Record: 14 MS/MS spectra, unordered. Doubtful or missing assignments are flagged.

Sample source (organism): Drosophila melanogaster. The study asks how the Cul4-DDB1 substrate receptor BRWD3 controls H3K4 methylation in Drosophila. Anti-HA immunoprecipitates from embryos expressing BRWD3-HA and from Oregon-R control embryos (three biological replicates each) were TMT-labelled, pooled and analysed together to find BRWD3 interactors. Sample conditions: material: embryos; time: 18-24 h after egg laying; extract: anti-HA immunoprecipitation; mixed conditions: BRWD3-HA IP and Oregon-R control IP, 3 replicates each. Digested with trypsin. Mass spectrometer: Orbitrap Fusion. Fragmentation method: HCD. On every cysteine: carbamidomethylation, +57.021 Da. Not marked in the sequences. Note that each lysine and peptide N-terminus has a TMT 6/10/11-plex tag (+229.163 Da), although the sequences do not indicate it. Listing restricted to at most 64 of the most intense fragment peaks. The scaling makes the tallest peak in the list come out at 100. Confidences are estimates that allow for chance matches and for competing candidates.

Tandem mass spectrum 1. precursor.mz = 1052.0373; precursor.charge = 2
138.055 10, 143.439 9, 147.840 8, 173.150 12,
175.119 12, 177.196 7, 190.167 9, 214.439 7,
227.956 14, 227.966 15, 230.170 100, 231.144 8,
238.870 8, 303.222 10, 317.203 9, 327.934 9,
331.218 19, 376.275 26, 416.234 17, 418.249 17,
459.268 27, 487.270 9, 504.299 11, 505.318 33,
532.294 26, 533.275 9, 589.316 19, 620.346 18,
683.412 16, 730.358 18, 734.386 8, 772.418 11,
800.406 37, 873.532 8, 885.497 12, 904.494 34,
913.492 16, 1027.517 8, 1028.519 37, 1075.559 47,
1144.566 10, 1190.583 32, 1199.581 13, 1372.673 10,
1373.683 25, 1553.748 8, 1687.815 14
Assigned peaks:
- 230.17: whole tag
- 303.22: a1
- 331.22: b1
- 376.28: y1
- 418.25: b2
- 504.30: a3
- 505.32: y2
- 532.29: b3
- 589.32: b4
- 620.35: y3
- 734.39: y4
- 772.42: a6
- 800.41: b6
- 885.50: a7
- 904.49: y6
- 913.49: b7
- 1028.52: b8
- 1075.56: y8
- 1190.58: y9
- 1199.58: b10
Rank 1: TSNGPNIN(+0.98)GNGLNDEK, probability 99%
Calculated mass: 2102.0646 Da; Cleavages seen: 12 of 15; Precursor neutral mass: 2102.060 Da; Order not fixed by the main ion series: P5-N6, G9-N10, G11-L12

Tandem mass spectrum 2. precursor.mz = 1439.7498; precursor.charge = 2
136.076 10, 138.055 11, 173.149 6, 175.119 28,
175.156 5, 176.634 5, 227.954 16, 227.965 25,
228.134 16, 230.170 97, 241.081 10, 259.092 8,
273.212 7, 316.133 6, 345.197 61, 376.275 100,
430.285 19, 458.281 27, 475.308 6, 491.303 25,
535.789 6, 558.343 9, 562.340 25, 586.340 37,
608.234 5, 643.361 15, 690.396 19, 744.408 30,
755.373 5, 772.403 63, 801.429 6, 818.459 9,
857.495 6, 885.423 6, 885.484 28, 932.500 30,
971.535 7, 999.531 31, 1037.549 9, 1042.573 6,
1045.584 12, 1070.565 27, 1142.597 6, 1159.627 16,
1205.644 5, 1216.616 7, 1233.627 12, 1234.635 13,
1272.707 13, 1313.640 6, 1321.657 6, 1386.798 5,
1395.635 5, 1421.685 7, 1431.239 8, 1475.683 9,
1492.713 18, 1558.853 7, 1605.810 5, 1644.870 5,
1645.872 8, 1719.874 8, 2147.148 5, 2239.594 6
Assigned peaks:
- 136.08: imm(Y)
- 228.13: internal LN
- 230.17: whole tag
- 345.20: b1
- 376.28: y1
- 430.29: a2
- 458.28: b2
- 491.30: y2
- 558.34: a3
- 562.34: y3
- 586.34: b3
- 643.36: b4
- 690.40: y4
- 744.41: a5
- 755.37: b5-NH3
- 772.40: b5
- 801.43: y5-NH3
- 818.46: y5
- 857.50: a6
- 885.48: b6
- 932.50: y6
- 971.54: a7
- 999.53: b7
- 1042.57: a8
- 1045.58: y7
- 1070.57: b8
- 1142.60: y8-NH3
- 1159.63: y8
- 1205.64: a9
- 1233.63: b9
- 1234.64: b9+i
- 1272.71: y9
- 1475.68: b12-NH3
- 1492.71: b12
- 1644.87: y13
- 1645.87: y13+i
Rank 1: DLQGELNAYSGDILNLNQQADK with an M+1 precursor, probability 80%
Precursor neutral mass: 2877.485 Da (M+1 peak)

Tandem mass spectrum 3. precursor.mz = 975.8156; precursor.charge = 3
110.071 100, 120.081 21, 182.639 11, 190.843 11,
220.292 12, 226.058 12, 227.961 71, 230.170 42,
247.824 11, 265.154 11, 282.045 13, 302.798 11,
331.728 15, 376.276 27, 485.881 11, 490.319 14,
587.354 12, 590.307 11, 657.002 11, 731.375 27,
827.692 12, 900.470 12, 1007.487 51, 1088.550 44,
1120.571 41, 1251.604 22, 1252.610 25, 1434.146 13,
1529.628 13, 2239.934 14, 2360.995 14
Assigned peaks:
- 110.07: imm(H)
- 120.08: imm(F)
- 230.17: whole tag
- 376.28: y1
- 490.32: y2
- 731.38: b5
- 1007.49: b7
- 1088.55: y8
- 1120.57: b8
- 1251.60: b9
- 1252.61: b9+i
Rank 1: STPDTFELMHYNGIPGSNENNK with an M+2 precursor, probability 75%; or STPDTFELMHYN(+0.98)GIPGSNENNK with an M+1 precursor, probability 10%
The 1 Da shift has two readings: isotope or deamidation.
Species: Drosophila melanogaster; Precursor neutral mass: 2924.425 Da (M+2 peak)

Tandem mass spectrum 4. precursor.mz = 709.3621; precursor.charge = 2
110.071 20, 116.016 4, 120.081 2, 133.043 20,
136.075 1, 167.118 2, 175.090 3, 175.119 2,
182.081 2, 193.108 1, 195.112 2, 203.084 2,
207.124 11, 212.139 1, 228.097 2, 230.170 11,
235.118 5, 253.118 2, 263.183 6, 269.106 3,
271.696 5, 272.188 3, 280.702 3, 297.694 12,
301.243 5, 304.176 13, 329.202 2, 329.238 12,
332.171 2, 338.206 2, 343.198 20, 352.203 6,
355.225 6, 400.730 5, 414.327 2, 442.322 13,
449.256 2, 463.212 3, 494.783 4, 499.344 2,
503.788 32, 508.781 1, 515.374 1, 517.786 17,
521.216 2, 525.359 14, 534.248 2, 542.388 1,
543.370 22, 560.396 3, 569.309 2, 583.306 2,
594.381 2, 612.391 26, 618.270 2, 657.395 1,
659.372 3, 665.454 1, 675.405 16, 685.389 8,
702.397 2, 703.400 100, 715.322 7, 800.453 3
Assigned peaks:
- 110.07: imm(H)
- 133.04: imm(C(cam))
- 136.08: imm(Y)
- 167.12: internal PP-CO
- 175.09: internal MA-CO
- 182.08: y1
- 195.11: internal PP
- 203.08: internal MA
- 207.12: internal PH-CO
- 230.17: whole tag
- 235.12: internal PH
- 253.12: y2
- 269.11: internal HM
- 301.24: a1
- 329.24: b1
- 332.17: internal PPH
- 414.33: a2
- 442.32: b2
- 463.21: internal PPHM
- 508.78: b7-H2O^2
- 515.37: a3
- 517.79: b7^2
- 521.22: y4
- 525.36: b3-H2O
- 534.25: internal PPHMA
- 543.37: b3
- 583.31: b8^2
- 618.27: y5
- 675.41: a4
- 685.39: b4-H2O
- 703.40: b4
- 715.32: y6
- 800.45: b5
Rank 1: VITCPPHMAY, probability 99%
Calculated mass: 1416.7097 Da; Cleavages seen: 9 of 9; Species: Drosophila melanogaster; Precursor neutral mass: 1416.710 Da; Order not fixed by the main ion series: none

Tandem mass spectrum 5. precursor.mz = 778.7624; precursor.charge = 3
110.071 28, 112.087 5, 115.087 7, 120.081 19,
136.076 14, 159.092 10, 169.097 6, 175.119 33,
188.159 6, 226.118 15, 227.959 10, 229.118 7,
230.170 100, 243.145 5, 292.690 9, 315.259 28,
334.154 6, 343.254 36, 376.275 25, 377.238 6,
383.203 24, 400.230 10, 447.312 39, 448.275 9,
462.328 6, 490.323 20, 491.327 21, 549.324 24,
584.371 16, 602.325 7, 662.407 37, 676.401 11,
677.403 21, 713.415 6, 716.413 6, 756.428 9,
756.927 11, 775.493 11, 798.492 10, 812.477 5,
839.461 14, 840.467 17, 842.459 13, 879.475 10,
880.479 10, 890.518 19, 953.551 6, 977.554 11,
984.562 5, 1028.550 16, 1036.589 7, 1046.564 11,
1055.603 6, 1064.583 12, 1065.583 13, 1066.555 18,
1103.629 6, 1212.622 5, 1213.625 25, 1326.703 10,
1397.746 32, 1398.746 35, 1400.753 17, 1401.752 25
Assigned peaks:
- 110.07: imm(H)
- 120.08: imm(F)
- 230.17: whole tag
- 292.69: y3^2
- 376.28: y1
- 377.24: b1
- 447.31: y2
- 448.28: b2
- 549.32: b3
- 584.37: y3
- 662.41: b4
- 713.42: y4
- 775.49: b5
- 842.46: y5
- 890.52: b6
- 977.55: b7
- 1028.55: y7
- 1036.59: a8
- 1046.56: b8-H2O
- 1064.58: b8
- 1065.58: b8+i
Rank 1: FATIIDSSLQSVEEHAK with an M+1 precursor, probability 98%
Calculated mass: 2332.2680 Da; Cleavages seen: 14 of 16; Species: Drosophila melanogaster; Precursor neutral mass: 2333.265 Da (M+1 peak); Order not fixed by the main ion series: L9-Q10, S11-V12

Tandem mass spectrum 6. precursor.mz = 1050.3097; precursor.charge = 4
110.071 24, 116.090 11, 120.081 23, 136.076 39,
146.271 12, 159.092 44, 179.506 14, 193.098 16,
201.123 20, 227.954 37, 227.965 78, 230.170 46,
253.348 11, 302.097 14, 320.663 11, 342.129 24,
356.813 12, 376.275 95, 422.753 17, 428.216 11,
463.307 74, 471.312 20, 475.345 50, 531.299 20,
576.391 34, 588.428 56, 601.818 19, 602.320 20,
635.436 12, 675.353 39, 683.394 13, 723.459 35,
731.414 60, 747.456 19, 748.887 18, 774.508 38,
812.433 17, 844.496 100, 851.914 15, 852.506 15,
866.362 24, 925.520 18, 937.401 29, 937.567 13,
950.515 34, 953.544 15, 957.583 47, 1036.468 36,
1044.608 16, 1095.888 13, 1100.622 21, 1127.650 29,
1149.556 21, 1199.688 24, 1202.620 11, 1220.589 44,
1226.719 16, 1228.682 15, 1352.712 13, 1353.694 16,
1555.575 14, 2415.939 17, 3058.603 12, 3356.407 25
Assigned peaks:
- 230.17: whole tag
- 376.28: y1
- 463.31: y2
- 471.31: b2
- 576.39: y3
- 683.39: b4
- 747.46: y5
- 812.43: b5
- 925.52: b6
- 1199.69: y9
Rank 1: QLPDELCSCQQLSVLSVANNQLSALPQNIGNLSK with an M+1 precursor, probability 85%
Calculated mass: 4196.1975 Da; Cleavages seen: 9 of 33; Species: Drosophila melanogaster; Precursor neutral mass: 4197.210 Da (M+1 peak); Order not fixed by the main ion series: Q1-L2, P3-D4, C7-L25, P26-I29, G30-N31

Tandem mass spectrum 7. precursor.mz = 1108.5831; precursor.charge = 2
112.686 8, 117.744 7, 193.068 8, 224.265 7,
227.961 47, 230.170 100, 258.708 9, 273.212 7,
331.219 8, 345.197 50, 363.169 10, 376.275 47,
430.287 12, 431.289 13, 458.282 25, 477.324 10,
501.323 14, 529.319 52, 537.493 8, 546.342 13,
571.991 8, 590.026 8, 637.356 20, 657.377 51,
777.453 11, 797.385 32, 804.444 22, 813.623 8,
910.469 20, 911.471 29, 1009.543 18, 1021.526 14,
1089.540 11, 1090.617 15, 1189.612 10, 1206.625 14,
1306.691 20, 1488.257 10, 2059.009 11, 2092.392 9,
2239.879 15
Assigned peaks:
- 230.17: whole tag
- 345.20: b1
- 363.17: internal QFS
- 376.28: y1
- 430.29: a2
- 458.28: b2
- 477.32: y2
- 501.32: a3
- 529.32: b3
- 637.36: y3
- 657.38: b4
- 797.39: y4
- 804.44: b5
- 910.47: y5
- 911.47: y5+i
- 1009.54: y6
- 1089.54: b8-H2O
- 1206.63: b9
Rank 1: DLAQFSESVVICCTK with an M+1 precursor, probability 99%
Calculated mass: 2214.1430 Da; Cleavages seen: 11 of 14; Species: Drosophila melanogaster; Precursor neutral mass: 2215.152 Da (M+1 peak); Order not fixed by the main ion series: S6-V9

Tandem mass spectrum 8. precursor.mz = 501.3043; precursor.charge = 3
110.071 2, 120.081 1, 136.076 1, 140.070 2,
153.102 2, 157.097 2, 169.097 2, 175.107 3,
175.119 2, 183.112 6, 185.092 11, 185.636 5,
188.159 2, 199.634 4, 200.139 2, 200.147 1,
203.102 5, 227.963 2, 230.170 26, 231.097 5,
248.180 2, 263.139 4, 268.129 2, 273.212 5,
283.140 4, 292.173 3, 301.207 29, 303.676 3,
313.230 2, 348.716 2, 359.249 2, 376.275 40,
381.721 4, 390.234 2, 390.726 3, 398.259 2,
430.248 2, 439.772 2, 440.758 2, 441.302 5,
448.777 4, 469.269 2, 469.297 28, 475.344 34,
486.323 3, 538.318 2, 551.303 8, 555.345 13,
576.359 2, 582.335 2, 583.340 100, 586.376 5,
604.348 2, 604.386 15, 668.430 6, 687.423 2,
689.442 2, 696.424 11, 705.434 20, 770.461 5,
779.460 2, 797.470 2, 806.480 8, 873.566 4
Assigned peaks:
- 169.10: internal PA
- 175.11: internal TT-CO
- 185.09: internal TT-H2O
- 203.10: internal TT
- 230.17: whole tag
- 231.10: internal TE
- 273.21: a1
- 283.14: internal PAN
- 301.21: b1
- 359.25: y1-NH3
- 376.28: y1
- 398.26: b2
- 441.30: a3
- 469.30: b3
- 475.34: y2
- 555.35: a4
- 583.34: b4
- 586.38: y3-H2O
- 604.39: y3
- 668.43: a5
- 687.42: y4-H2O
- 696.42: b5
- 705.43: y4
- 779.46: b6-H2O
- 797.47: b6
- 806.48: y5
Rank 1: APANITTEVK, probability 99%
Calculated mass: 1500.8917 Da; Cleavages seen: 9 of 9; Species: Drosophila melanogaster; Precursor neutral mass: 1500.891 Da; Order not fixed by the main ion series: none

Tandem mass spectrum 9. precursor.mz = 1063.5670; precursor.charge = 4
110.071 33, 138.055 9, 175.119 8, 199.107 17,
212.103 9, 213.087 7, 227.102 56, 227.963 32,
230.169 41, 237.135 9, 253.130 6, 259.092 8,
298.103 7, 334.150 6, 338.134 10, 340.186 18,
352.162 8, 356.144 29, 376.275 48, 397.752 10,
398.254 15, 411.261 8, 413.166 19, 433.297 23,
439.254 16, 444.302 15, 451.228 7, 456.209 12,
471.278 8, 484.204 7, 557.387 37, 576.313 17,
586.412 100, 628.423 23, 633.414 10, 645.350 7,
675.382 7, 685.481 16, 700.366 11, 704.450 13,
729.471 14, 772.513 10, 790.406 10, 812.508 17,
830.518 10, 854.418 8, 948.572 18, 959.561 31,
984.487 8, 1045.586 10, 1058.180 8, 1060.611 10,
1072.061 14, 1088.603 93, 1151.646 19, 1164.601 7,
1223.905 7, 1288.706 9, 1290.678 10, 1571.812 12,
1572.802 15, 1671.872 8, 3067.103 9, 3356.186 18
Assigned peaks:
- 110.07: imm(H)
- 199.11: internal EP-CO
- 227.10: internal EP
- 230.17: whole tag
- 237.14: internal VH
- 259.09: internal EE
- 338.13: internal EEP-H2O
- 340.19: internal PEI
- 352.16: internal HVD
- 356.14: internal EEP
- 376.28: y1
- 413.17: internal PEEG
- 439.25: internal VPEI
- 444.30: b2
- 451.23: internal VHVD
- 484.20: internal PEEGA
- 557.39: b3
- 576.31: internal PEIVH
- 586.41: y3
- 628.42: b4
- 675.38: internal PEIVHV
- 685.48: y4
- 729.47: b5
- 772.51: y5
- 812.51: b6-H2O
- 830.52: b6
- 959.56: b7
- 1060.61: a8
- 1088.60: b8
- 1151.65: y8
- 1288.71: y9
- 1290.68: y20^2
- 1571.81: b13
- 1572.80: y26-H2O^2
Rank 1: TLIATTEEPEEGAVPEIVHVDVFQQHSYESVPLK with an M+1 precursor, probability 90%
Calculated mass: 4249.2200 Da; Cleavages seen: 15 of 33; Species: Drosophila melanogaster; Precursor neutral mass: 4250.239 Da (M+1 peak); Order not fixed by the main ion series: T1-L2, P9-A13, P15-Q25, S27-E29, P32-L33

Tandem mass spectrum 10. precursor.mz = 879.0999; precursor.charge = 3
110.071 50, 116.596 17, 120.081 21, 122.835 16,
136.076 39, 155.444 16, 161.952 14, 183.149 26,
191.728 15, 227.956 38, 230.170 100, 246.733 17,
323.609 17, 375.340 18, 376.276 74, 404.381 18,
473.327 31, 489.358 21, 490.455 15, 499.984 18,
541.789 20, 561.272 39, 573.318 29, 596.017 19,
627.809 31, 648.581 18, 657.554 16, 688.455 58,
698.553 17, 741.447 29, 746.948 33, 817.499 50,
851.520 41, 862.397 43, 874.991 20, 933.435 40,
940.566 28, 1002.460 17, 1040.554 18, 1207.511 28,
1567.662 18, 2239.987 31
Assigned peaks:
- 110.07: imm(H)
- 136.08: imm(Y)
- 230.17: whole tag
- 376.28: y1
- 489.36: y2
- 561.27: b3
- 688.46: y4
- 851.52: y5
- 862.40: b6
- 933.44: b7
- 1207.51: b9
Rank 1: SEDVSDACNPLDNHYAQIK with an M+1 precursor, probability 85%
Calculated mass: 2633.2797 Da; Cleavages seen: 8 of 18; Species: Drosophila melanogaster; Precursor neutral mass: 2634.278 Da (M+1 peak); Order not fixed by the main ion series: S1-D3, V4-D6, C8-N9, P10-H14, A16-Q17

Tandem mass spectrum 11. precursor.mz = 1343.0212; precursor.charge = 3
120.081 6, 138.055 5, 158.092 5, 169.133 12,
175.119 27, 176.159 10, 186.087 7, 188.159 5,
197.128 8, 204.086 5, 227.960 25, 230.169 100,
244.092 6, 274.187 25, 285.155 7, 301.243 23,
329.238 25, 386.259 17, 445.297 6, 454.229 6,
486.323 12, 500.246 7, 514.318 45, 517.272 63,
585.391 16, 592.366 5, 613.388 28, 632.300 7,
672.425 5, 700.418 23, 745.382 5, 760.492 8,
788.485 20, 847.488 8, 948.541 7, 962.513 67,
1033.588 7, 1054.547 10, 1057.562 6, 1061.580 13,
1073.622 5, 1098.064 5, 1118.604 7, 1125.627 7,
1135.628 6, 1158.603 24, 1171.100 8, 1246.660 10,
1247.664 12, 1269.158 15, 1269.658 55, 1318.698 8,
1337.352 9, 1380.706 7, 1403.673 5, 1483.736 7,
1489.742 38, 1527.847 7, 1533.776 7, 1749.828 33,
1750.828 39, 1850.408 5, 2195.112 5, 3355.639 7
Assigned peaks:
- 120.08: imm(F)
- 158.09: y1-NH3
- 169.13: internal PV-CO
- 175.12: y1
- 186.09: internal GQ
- 197.13: internal PV
- 230.17: whole tag
- 244.09: internal NE
- 274.19: y2
- 285.16: internal GQV
- 301.24: a1
- 329.24: b1
- 386.26: b2
- 445.30: internal SK
- 486.32: a3
- 500.25: y4-NH3
- 514.32: b3
- 517.27: y4
- 585.39: a4
- 592.37: internal FSK
- 613.39: b4
- 632.30: y5
- 672.43: a5
- 700.42: b5
- 745.38: y6
- 788.49: internal PVFSK
- 847.49: b6
- 962.51: b7
- 1033.59: a8
- 1057.56: y9
- 1061.58: b8
- 1118.60: b9
- 1158.60: y10
- 1171.10: y18^2
- 1246.66: b10
- 1247.66: b10+i
- 1489.74: b13
- 1749.83: y15
- 1750.83: y15+i
Rank 1: VGQVSFDVGQAGDPVFSKPYSEDTAQLIDNEVR with an M+1 precursor, probability 85%
Calculated mass: 4025.0424 Da; Cleavages seen: 20 of 32; Species: Drosophila melanogaster; Precursor neutral mass: 4026.042 Da (M+1 peak); Order not fixed by the main ion series: A11-D13, P14-V15, F16-K18, P19-D23, A25-L27, N30-E31

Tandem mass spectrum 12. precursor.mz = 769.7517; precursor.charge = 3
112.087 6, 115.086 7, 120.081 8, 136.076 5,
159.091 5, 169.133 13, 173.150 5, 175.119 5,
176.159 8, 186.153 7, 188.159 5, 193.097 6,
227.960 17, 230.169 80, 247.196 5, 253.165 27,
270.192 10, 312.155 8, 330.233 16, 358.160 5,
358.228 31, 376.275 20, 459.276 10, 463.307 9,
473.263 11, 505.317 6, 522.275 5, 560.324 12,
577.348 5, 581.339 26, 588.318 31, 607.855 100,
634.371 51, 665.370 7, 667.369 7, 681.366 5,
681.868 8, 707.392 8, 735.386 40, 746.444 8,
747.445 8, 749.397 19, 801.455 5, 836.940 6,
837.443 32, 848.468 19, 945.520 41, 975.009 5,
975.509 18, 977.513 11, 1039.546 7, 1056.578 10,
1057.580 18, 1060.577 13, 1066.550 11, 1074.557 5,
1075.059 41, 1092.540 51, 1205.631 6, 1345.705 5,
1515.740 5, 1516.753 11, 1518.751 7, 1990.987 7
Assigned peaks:
- 112.09: imm(R-NH3)
- 120.08: imm(F)
- 230.17: whole tag
- 270.19: internal LR
- 312.16: internal PVD
- 330.23: a1
- 358.16: internal IED
- 358.23: b1
- 376.28: y1
- 459.28: b2
- 463.31: y2
- 473.26: y7^2
- 560.32: a3
- 577.35: y3
- 588.32: b3
- 607.86: y9^2
- 634.37: y4
- 665.37: y10^2
- 681.37: b9^2
- 681.87: b9^2+i
- 707.39: a4
- 735.39: b4
- 749.40: y5
- 836.94: b12^2
- 837.44: b12^2+i
- 848.47: b5
- 945.52: y7
- 975.01: y15^2
- 975.51: y15^2+i
- 977.51: b6
- 1092.54: b7
- 1205.63: b8
Rank 1: QTEFIEDLRPVDGNSK with an M+1 precursor, probability 99%
Calculated mass: 2305.2320 Da; Cleavages seen: 14 of 15; Species: Drosophila melanogaster; Precursor neutral mass: 2306.233 Da (M+1 peak); Order not fixed by the main ion series: P10-V11

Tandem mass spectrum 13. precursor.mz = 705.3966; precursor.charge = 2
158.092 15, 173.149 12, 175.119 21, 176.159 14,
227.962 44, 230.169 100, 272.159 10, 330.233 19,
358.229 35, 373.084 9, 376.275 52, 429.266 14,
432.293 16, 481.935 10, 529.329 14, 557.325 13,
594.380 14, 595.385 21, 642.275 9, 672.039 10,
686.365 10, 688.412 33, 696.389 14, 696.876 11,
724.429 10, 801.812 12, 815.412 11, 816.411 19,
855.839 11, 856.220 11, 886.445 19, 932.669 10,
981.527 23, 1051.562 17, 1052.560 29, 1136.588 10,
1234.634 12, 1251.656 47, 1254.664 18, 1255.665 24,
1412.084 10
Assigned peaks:
- 230.17: whole tag
- 330.23: a1
- 358.23: b1
- 376.28: y1
- 429.27: b2
- 529.33: a4
- 557.33: b4
- 594.38: y3
- 595.39: y3+i
- 686.37: b5
- 815.41: b6
- 816.41: b6+i
- 886.45: b7
- 1051.56: y8
- 1052.56: y8+i
Rank 1: QAGAEEAFK with an M+1 precursor, probability 99%
Calculated mass: 1407.7764 Da; Cleavages seen: 7 of 8; Precursor neutral mass: 1408.779 Da (M+1 peak); Order not fixed by the main ion series: G3-A4

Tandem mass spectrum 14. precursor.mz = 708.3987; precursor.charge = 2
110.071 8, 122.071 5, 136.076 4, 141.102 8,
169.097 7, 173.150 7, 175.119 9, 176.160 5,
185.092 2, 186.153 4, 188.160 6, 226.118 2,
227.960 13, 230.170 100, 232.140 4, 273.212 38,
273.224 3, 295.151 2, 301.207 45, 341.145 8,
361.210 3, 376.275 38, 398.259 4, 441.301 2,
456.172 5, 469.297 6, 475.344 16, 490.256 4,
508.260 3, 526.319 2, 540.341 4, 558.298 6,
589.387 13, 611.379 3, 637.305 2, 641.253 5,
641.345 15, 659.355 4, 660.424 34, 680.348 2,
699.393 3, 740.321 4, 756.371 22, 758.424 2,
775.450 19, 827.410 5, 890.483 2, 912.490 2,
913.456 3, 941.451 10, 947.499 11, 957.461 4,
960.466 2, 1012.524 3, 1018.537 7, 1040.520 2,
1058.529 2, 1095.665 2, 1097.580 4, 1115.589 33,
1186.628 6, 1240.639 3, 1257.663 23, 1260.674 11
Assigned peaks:
- 141.10: internal PA-CO
- 169.10: internal PA
- 226.12: internal PAG
- 230.17: whole tag
- 273.21: a1
- 301.21: b1
- 341.15: internal PAGD
- 376.28: y1
- 398.26: b2
- 441.30: a3
- 456.17: internal PAGDN(+0.98)
- 469.30: b3
- 475.34: y2
- 526.32: b4
- 558.30: y9^2
- 589.39: y3
- 641.35: b5
- 660.42: y4
- 699.39: p-H2O^2
- 756.37: b6
- 758.42: y5-NH3
- 775.45: y5
- 827.41: b7
- 890.48: y6
- 913.46: a8
- 941.45: b8
- 947.50: y7
- 1012.52: a9
- 1018.54: y8
- 1040.52: b9
- 1097.58: y9-H2O
- 1115.59: y9
Rank 1: APAGDN(+0.98)ANVK, probability 99%
Calculated mass: 1414.7822 Da; Cleavages seen: 9 of 9; Species: Drosophila melanogaster; Precursor neutral mass: 1414.783 Da; Order not fixed by the main ion series: none